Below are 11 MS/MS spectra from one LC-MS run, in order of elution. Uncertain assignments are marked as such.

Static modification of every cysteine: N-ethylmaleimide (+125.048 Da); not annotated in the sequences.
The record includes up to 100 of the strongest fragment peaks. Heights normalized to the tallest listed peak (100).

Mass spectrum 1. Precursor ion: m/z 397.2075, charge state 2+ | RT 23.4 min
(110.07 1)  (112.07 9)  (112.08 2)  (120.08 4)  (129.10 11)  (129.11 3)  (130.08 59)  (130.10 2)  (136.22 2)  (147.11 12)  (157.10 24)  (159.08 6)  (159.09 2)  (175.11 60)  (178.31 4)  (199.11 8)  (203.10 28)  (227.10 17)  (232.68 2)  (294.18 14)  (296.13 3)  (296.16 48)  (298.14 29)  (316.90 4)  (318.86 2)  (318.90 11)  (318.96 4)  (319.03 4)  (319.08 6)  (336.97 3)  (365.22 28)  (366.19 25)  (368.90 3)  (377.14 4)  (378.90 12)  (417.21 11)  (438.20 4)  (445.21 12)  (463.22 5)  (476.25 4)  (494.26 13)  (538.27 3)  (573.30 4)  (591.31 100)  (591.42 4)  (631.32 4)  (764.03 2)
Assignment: TTPEAFK
Probability correct: 0.90
Mods: none; Chemical formula: C36H56N8O12; Theoretical neutral mass: 792.4018 Da; Explained intensity: 72%; Measured neutral mass: 792.400 Da
Fragment annotation: [(120.08, "immonium F"), (129.10, "y1-H2O+"), (130.08, "y1-NH3+"), (147.11, "y1+"), (175.11, "a2+"), (199.11, "int(TP)"), (203.10, "b2+"), (227.10, "int(PE)"), (294.18, "y2+"), (296.16, "y5++"), (298.14, "int(PEA)"), (365.22, "y3+"), (445.21, "int(PEAF)"), (476.25, "y4-H2O+"), (494.26, "y4+"), (573.30, "y5-H2O+"), (591.31, "y5+")]

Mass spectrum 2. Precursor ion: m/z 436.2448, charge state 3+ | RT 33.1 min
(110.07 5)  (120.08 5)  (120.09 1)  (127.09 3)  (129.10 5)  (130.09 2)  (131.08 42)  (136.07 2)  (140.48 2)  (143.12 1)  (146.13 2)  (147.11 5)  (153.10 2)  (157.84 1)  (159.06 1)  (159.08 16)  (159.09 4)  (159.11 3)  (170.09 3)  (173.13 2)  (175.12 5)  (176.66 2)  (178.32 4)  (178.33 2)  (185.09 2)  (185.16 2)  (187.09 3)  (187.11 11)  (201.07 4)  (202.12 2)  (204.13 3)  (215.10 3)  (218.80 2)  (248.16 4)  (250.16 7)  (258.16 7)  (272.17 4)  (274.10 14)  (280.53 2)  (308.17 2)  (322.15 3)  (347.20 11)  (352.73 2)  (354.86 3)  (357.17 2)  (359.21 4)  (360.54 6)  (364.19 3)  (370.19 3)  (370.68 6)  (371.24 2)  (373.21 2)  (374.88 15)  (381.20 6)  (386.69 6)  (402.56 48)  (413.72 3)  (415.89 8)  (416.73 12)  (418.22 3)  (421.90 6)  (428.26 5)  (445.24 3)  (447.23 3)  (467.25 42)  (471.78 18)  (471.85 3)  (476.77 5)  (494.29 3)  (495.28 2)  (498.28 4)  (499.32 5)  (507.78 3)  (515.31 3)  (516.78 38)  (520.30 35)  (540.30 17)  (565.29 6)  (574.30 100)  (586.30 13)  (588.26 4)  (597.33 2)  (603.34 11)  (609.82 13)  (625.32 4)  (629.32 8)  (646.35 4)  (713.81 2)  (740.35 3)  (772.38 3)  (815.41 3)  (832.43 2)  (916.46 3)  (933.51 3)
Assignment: unknown
Measured neutral mass: 1305.713 Da

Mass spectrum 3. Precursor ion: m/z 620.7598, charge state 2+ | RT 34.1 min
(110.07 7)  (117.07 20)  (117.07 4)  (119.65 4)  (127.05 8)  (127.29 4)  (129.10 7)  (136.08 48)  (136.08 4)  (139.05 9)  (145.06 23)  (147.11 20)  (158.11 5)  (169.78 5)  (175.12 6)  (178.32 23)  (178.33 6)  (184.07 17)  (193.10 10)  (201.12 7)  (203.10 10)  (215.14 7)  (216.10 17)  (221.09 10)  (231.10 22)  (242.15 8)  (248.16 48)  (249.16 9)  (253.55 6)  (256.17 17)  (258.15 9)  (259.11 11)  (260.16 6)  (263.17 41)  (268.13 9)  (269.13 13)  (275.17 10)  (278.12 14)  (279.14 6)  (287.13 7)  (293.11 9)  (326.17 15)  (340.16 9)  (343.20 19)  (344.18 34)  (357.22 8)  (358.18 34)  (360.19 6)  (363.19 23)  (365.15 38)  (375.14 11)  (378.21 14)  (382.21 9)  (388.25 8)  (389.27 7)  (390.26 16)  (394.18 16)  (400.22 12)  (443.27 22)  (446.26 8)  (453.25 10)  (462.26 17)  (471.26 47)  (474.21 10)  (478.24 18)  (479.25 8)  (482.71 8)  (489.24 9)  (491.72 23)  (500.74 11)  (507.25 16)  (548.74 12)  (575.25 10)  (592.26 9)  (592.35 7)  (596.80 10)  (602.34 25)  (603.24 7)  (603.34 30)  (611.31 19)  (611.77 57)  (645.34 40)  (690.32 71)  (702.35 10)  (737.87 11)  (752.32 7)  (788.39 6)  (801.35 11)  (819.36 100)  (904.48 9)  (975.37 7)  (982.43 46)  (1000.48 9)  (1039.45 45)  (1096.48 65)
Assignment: unassigned
Measured neutral mass: 1239.505 Da

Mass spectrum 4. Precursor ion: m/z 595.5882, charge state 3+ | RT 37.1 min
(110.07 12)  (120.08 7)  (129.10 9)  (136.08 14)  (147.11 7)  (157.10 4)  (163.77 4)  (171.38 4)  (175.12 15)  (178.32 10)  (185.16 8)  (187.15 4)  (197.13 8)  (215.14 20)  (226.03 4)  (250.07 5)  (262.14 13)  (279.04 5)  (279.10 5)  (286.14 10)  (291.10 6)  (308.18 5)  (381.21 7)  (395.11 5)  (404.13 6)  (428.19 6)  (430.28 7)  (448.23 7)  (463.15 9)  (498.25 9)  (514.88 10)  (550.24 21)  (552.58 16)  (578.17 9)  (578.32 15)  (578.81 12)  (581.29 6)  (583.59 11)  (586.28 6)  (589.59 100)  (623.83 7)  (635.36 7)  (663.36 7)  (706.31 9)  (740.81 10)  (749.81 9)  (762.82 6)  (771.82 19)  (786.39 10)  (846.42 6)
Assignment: unknown
Measured neutral mass: 1783.743 Da

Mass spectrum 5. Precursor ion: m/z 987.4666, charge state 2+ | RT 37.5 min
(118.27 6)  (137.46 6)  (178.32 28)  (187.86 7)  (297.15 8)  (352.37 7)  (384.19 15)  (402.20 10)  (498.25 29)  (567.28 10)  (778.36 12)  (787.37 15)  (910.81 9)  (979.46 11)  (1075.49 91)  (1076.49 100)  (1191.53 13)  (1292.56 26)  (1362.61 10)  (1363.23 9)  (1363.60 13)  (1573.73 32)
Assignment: no reliable match
Measured neutral mass: 1972.919 Da

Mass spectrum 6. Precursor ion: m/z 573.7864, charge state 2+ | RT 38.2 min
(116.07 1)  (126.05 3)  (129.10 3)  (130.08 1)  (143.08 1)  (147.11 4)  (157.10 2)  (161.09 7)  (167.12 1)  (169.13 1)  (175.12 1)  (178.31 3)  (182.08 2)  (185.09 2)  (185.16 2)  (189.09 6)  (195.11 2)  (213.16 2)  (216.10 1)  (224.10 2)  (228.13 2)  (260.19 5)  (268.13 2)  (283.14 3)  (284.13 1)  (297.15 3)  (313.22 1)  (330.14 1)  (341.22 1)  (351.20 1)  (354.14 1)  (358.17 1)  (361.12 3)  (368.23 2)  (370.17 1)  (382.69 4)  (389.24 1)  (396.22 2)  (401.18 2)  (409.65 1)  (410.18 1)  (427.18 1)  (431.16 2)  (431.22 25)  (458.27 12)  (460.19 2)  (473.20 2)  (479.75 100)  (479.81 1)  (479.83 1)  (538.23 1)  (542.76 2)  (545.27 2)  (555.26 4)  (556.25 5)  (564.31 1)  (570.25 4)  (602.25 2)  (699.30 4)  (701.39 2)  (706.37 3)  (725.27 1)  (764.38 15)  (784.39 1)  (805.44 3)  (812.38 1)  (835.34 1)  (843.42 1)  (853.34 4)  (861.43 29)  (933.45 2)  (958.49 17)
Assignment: TSPPPYDELK
Probability correct: 0.90
Mods: none; Chemical formula: C52H79N11O18; Theoretical neutral mass: 1145.5605 Da; Explained intensity: 70%; Measured neutral mass: 1145.558 Da
Fragment annotation: [(129.10, "y1-H2O+"), (130.08, "y1-NH3+"), (147.11, "y1+"), (157.10, "int(SP-CO)"), (161.09, "a2+"), (167.12, "int(PP-CO)"), (185.09, "int(SP)"), (189.09, "b2+"), (195.11, "int(PP)"), (260.19, "y2+"), (268.13, "b3-H2O+"), (382.69, "y6++"), (389.24, "y3+"), (431.22, "y7++"), (473.20, "int(PPYD)"), (479.75, "y8++"), (570.25, "int(PPPYD)"), (602.25, "int(PPYDE)"), (699.30, "int(PPPYDE)"), (764.38, "y6+"), (843.42, "y7-H2O+"), (861.43, "y7+"), (958.49, "y8+")]

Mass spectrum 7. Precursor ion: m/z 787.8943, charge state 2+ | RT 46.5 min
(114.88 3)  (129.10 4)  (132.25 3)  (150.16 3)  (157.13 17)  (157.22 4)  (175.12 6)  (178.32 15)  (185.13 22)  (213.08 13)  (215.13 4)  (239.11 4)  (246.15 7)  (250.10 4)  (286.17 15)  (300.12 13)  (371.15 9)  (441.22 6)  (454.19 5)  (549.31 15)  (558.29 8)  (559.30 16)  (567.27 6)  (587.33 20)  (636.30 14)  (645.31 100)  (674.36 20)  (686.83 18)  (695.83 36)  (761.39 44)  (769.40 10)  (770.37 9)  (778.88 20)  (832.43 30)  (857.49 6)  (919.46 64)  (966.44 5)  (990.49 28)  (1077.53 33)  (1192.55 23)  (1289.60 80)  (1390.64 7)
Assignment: not identified
Measured neutral mass: 1573.774 Da

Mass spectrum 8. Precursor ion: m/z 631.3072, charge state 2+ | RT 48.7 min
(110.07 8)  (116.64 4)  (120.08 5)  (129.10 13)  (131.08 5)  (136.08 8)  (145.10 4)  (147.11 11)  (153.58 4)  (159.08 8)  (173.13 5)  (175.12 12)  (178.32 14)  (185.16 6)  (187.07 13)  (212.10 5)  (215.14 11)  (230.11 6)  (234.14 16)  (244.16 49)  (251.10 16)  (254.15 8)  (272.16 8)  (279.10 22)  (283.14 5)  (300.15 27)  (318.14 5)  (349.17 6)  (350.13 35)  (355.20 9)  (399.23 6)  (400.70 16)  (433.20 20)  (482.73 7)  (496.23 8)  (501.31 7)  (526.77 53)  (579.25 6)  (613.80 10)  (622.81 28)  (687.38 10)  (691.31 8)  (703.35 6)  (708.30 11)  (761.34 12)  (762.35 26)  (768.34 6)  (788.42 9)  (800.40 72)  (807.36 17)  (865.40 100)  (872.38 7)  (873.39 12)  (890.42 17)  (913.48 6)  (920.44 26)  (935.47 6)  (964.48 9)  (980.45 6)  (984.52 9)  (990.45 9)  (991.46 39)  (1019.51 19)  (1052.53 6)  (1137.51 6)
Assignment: TGLTQACLDSK
Probability correct: 0.90
Mods: only the fixed ones; Chemical formula: C52H88N14O20S; Theoretical neutral mass: 1260.6020 Da; Explained intensity: 17%; Measured neutral mass: 1260.600 Da
Fragment annotation: [(129.10, "y1-H2O+"), (131.08, "a2+"), (147.11, "y1+"), (159.08, "b2+"), (234.14, "y2+"), (244.16, "a3+"), (254.15, "b3-H2O+"), (272.16, "b3+"), (349.17, "y3+"), (355.20, "b4-H2O+"), (761.34, "y6+"), (872.38, "y7-NH3+"), (990.45, "y8+")]

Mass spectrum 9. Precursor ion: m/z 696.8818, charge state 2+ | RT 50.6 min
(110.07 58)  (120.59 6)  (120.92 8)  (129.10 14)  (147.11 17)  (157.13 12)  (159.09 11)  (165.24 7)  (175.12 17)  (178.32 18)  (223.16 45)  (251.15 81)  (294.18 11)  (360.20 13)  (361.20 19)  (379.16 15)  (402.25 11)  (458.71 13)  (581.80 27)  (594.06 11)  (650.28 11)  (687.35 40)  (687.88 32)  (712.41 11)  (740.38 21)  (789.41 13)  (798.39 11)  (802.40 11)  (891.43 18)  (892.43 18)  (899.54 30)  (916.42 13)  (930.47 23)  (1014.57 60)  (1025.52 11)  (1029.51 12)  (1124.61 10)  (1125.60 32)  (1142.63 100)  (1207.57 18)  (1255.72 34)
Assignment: HLQDGDIVILNR
Probability correct: 0.95
Mods: none; Chemical formula: C60H101N19O19; Theoretical neutral mass: 1391.7521 Da; Explained intensity: 56%; Measured neutral mass: 1391.749 Da
Fragment annotation: [(110.07, "immonium H"), (175.12, "y1+"), (223.16, "a2+"), (251.15, "b2+"), (361.20, "b3-H2O+"), (402.25, "y3+"), (687.88, "precursor-H2O++"), (899.54, "y8+"), (1014.57, "y9+"), (1124.61, "y10-H2O+"), (1125.60, "y10-NH3+"), (1142.63, "y10+"), (1255.72, "y11+")]

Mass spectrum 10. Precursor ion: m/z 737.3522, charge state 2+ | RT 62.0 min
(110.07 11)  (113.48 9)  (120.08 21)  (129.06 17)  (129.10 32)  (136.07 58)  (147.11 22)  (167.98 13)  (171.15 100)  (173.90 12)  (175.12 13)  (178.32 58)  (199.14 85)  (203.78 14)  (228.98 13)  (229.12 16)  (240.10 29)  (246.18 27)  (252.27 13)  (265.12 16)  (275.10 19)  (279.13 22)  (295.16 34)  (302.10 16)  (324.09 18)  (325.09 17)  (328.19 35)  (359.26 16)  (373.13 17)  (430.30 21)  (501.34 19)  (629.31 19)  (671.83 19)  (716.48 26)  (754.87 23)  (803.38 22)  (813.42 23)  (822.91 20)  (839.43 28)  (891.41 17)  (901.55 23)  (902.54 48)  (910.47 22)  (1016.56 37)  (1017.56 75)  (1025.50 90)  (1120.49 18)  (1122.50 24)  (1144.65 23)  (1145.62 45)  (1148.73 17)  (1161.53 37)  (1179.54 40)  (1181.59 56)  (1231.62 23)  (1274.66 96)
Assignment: EYGVDAGRAPYYL
Probability correct: 0.85
Mods: none; Chemical formula: C68H96N16O21; Theoretical neutral mass: 1472.6936 Da; Explained intensity: 24%; Measured neutral mass: 1472.690 Da
Fragment annotation: [(136.07, "immonium Y"), (265.12, "a2+"), (275.10, "b2-H2O+"), (295.16, "y2+"), (839.43, "y7+"), (910.47, "y8+"), (1025.50, "y9+"), (1161.53, "b11-H2O+"), (1179.54, "b11+"), (1181.59, "y11+")]

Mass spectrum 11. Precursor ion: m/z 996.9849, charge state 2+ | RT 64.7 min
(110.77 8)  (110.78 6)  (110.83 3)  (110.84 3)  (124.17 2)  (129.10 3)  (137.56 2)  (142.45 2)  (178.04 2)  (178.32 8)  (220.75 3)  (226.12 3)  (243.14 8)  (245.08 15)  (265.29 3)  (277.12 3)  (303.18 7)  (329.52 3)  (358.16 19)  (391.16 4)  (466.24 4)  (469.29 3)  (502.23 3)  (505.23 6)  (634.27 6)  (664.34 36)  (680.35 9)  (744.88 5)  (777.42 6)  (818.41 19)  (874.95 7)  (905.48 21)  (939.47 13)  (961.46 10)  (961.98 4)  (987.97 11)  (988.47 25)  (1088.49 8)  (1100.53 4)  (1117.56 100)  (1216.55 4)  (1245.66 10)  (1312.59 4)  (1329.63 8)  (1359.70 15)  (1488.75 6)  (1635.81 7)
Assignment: none found
Measured neutral mass: 1991.955 Da

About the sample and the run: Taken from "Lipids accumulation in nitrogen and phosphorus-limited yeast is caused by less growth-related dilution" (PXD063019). The study's record names Yarrowia lipolytica and Rhodotorula toruloides. Conditions of this sample: strain: IFO0880; material: cells; method: label-free data-dependent acquisition, Orbitrap Fusion Lumos. The enzyme used for digestion was trypsin. MS2 fragmentation method: HCD.